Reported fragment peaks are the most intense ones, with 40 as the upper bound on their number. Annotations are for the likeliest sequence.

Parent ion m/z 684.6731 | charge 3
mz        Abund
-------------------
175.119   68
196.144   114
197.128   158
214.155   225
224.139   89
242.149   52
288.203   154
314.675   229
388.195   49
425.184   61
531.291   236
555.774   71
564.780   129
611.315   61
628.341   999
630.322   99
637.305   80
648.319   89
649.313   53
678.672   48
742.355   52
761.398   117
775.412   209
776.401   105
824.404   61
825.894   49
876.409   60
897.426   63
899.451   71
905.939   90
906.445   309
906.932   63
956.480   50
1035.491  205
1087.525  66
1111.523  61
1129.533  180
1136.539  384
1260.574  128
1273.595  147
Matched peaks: 175.119: y1, 288.203: y2, 531.291: y5, 628.341: y6, 314.675: y6++, 775.412: y7, 906.445: y8, 1035.491: y9, 1136.539: y10, 1273.595: y11, 637.305: y11++, 824.404: y14++, 905.939: y15++, 242.149: b2, 611.315: y6-NH3, 742.355: y13-NH3++, 897.426: y15-NH3++, 224.139: b2-H2O, 648.319: b5-H2O, 761.398: b6-H2O, 899.451: b7-NH3, 1129.533: b9-NH3, 564.780: b9-H2O++, 1260.574: b10-NH3, 214.155: a2, 678.672: p-H2O+++, 425.184: internal YFN
Candidate: QLYFNLHTEMFPGGELR (prob. 0.99)
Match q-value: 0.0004 | Protein match: Uncharacterized protein (I4F81_000505, A0ACC3BJH0) | Residues: 129-145

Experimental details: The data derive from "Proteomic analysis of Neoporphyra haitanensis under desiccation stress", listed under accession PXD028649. organism=Pyropia haitanensis. The sample: material: thalli; treatment: desiccation to 5% relative water content. The protease here was trypsin. Spectra from Orbitrap Fusion Lumos, fragmentation method HCD.